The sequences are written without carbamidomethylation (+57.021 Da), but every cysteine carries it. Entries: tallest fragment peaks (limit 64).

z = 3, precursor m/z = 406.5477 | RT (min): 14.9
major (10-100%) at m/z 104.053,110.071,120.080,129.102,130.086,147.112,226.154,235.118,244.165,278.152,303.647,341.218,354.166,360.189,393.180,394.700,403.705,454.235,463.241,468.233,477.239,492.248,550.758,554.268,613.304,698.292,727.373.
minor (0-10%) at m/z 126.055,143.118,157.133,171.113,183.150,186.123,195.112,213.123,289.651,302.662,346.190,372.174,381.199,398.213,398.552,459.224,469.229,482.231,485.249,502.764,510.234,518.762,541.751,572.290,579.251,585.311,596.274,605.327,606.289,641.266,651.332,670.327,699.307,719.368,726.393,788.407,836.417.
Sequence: NVRDQLVDMK 99%
Modifications: none
Molecular formula: C50H88N16O17S
Theoretical neutral mass: 1216.6234 Da
Explained intensity: 22%
Bonds covered: 7 of 9
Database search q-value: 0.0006
Order not fixed by the main ion series: N1-V2, R3-D4
Identified fragments: immonium M (104.053) | y1-H2O+ (129.102) | y1-NH3+ (130.086) | y1+ (147.112) | a2+ (186.123) | y2+ (278.152) | y3+ (393.180) | b4+ (485.249) | y4+ (492.248) | y8++ (502.764) | a5+ (585.311) | b5-NH3+ (596.274) | y5+ (605.327) | b5+ (613.304) | b6+ (726.393)

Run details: The digesting enzyme was trypsin. The instrument was Orbitrap Exploris 480.